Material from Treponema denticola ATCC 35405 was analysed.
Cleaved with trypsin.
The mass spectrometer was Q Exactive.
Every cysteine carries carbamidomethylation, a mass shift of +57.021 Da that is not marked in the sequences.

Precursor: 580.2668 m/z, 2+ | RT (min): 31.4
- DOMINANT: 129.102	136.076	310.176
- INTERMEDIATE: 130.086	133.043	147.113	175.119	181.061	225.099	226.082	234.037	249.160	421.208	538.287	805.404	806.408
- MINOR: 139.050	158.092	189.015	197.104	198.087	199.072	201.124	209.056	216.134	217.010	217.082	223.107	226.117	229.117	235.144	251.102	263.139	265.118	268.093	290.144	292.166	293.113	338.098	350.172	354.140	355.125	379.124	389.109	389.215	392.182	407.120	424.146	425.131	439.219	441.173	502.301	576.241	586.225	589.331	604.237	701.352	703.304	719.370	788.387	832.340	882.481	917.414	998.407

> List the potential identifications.
1) QNESYVEYK - 0.99

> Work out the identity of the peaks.
129.102 → y_1-H2O
130.086 → y_1-NH3
136.076 → imm. Y
147.113 → y_1
199.072 → int. ES-H2O
201.124 → int. VE-CO
217.082 → int. ES
223.107 → int. SY-CO
225.099 → b_2-H2O
226.082 → b_2-NH3
229.117 → int. VE
235.144 → int. YV-CO
251.102 → int. SY
263.139 → int. YV
265.118 → int. EY-CO
292.166 → y_2-H2O
293.113 → int. EY
310.176 → y_2
350.172 → int. SYV
354.140 → b_3-H2O
355.125 → b_3-NH3
392.182 → int. YVE
421.208 → y_3-H2O
439.219 → y_3
441.173 → b_4-H2O
538.287 → y_4
604.237 → b_5-H2O
701.352 → y_5
703.304 → b_6-H2O
788.387 → y_6
832.340 → b_7-H2O